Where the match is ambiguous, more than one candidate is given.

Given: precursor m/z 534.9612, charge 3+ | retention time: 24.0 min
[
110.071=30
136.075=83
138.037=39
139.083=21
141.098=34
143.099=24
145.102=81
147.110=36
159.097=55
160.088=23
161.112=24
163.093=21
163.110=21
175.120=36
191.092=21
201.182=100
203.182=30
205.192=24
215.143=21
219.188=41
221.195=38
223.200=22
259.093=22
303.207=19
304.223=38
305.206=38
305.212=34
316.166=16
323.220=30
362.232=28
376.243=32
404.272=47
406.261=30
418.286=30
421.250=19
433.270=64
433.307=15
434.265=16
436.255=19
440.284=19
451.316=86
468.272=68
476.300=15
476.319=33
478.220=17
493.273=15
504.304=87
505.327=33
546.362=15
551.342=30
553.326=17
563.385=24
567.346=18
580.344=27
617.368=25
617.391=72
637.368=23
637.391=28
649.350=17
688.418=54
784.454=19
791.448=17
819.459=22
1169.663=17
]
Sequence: [iTRAQ8plex]-AGAIAMFGEK[iTRAQ8plex], confident, 99%
Mods: an iTRAQ 8-plex tag on the N-terminus and an iTRAQ 8-plex tag on K10
Chemical formula: C58[13C]14H119N17[15N]2O19S
Calculated mass: 1601.9061 Da
Intensity explained: 27%
Bond coverage: 8 of 9
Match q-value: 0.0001
Neutral mass: 1601.862 Da
Residues the ladder does not order: G8-E9
Labelled peaks:
305.21: whole tag
316.17: int IAM
376.24: b1
433.27: b2
433.31: y1-H2O
451.32: y1
476.32: a3
504.30: b3
617.39: b4
637.39: y3
688.42: b5
784.45: y4
819.46: b6

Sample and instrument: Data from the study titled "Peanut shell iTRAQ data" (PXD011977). The analysed material came from Arachis hypogaea. Sample details: run type: fraction series; material: shell; extract: high-pH reversed-phase peptide fraction; itraq channels: mixed treatment conditions. The proteins had been digested by trypsin. Spectrometer: TripleTOF 5600.